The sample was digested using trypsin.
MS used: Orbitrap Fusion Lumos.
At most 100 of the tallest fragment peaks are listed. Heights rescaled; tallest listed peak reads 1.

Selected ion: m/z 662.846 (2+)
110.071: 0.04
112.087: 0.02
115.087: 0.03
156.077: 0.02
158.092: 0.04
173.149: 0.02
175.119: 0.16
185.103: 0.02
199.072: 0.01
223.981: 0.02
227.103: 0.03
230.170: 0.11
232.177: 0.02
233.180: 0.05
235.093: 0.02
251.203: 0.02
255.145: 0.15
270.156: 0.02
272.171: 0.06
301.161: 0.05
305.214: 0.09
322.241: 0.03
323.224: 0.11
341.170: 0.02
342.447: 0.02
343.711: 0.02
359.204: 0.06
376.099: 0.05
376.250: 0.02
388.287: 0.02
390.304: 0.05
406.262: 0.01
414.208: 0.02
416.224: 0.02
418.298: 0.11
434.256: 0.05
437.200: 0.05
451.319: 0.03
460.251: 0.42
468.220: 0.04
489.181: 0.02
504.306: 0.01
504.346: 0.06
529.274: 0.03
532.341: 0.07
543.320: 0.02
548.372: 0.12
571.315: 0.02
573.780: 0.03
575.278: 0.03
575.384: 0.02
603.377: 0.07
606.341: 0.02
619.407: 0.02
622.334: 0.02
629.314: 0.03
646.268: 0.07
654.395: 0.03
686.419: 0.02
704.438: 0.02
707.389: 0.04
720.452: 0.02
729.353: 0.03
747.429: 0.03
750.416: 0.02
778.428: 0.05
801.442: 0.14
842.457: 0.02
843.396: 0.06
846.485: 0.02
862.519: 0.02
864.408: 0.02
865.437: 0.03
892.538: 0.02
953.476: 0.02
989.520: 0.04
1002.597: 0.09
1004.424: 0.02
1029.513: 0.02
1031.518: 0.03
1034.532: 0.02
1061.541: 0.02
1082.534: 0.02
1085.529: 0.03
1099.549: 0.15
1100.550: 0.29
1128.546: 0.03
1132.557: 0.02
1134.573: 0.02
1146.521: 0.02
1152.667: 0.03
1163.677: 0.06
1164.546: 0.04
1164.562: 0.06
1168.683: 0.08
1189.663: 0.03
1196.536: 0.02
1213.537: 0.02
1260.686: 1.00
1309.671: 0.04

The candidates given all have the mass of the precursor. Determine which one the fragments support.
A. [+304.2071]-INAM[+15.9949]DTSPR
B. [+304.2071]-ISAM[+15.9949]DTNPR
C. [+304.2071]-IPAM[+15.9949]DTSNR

Option A. Per candidate, the matched b and y ions number 10 for A, 3 for B and 2 for C.

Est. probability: 0.99
Assigned peaks: [(175.119, "y1"), (272.171, "y2"), (359.204, "y3"), (460.251, "y4"), (575.278, "y5"), (418.298, "b1"), (532.341, "b2"), (603.377, "b3"), (750.416, "b4"), (865.437, "b5"), (158.092, "y1-NH3"), (255.145, "y2-NH3"), (729.353, "y7-CH4SO"), (843.396, "y8-CH4SO"), (686.419, "b4-CH4SO"), (801.442, "b5-CH4SO"), (989.520, "b7-CH4SO"), (1132.557, "b8-H2O"), (390.304, "a1"), (504.346, "a2"), (575.384, "a3"), (112.087, "imm(R-NH3)"), (305.214, "cleaved tag")]